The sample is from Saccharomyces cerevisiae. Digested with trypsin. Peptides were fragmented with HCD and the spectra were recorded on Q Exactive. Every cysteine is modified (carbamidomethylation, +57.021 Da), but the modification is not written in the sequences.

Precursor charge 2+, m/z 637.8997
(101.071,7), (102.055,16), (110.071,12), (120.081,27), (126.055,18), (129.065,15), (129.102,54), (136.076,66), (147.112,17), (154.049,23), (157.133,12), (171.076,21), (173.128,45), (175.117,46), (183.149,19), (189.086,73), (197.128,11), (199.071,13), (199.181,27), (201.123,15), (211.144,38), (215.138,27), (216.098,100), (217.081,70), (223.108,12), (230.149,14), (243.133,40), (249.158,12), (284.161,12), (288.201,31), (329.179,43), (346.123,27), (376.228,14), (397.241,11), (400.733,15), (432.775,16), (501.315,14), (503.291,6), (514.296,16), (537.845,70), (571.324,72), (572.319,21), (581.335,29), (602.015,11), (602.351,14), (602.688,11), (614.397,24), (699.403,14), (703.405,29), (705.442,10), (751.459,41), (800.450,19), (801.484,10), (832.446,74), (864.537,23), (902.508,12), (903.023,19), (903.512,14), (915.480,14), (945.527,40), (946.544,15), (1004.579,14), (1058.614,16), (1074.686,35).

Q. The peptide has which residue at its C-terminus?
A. The residue is arginine (R).

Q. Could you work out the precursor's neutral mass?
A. 1273.785 Da, which is the difference m/z − 1.00728 multiplied by 2.

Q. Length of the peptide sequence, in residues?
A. The peptide is 11 residues long.

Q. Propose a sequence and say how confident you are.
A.
1. TVPLLHLNIVR (99%)

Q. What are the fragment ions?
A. 537.85 = y(9)(2+), 175.12 = y(1), 173.13 = a(2), 751.46 = y(6), 1074.69 = y(9), 614.40 = y(5), 864.54 = y(7), 432.78 = y(7)(2+), 201.12 = b(2), 376.23 = y(6)(2+), 501.32 = y(4), 110.07 = imm(H)

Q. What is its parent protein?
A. Oxalate--CoA ligase (PCS60, P38137), residues 206 to 216.

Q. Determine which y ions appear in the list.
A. y1, y4, y5, y6, y7 and y9.

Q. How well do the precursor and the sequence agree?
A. Using the theoretical m/z of 637.9008, one obtains an error of -1.7 ppm.